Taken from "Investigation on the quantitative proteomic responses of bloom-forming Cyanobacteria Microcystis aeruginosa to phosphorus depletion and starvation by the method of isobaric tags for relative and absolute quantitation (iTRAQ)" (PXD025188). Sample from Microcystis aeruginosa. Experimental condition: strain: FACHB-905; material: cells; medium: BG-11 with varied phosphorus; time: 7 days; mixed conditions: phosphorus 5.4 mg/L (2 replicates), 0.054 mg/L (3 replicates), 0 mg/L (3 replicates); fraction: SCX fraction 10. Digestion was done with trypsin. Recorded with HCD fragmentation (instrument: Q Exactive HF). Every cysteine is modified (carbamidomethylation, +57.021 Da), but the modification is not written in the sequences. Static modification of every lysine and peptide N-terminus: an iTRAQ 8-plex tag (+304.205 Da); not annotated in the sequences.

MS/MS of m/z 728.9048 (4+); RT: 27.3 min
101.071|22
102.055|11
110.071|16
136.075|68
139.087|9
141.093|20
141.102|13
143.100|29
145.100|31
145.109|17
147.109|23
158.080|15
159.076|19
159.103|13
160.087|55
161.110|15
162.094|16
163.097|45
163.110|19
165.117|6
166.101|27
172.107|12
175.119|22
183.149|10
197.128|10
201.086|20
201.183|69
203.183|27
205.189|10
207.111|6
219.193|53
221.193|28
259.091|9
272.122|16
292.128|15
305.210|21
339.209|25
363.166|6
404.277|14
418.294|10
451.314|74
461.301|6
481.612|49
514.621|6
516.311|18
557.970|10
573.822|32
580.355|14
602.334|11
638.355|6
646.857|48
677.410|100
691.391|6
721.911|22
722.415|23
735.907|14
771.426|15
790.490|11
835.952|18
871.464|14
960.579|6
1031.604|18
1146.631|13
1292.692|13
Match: RVEASIAN(deam)GATIAEAYQAIPEK selected as M+1, 0.80; else other, 0.20
Precursor neutral mass: 2911.590 Da (M+1 peak)
Labelled peaks: 101.07 [imm(Q)]; 102.06 [imm(E)]; 136.08 [imm(Y)]; 272.12 [AEA internal]; 305.21 [intact tag]; 339.21 [y3++]; 363.17 [AYQ internal]; 451.31 [y1]; 516.31 [b7++]; 573.82 [b8++]; 580.36 [y2]; 602.33 [b9++]; 677.41 [y3]; 735.91 [b12-H2O++]; 771.43 [b13-H2O++]; 790.49 [y4]; 835.95 [b14-H2O++]; 871.46 [b15-H2O++]; 960.58 [b6]; 1031.60 [b7]; 1146.63 [b8]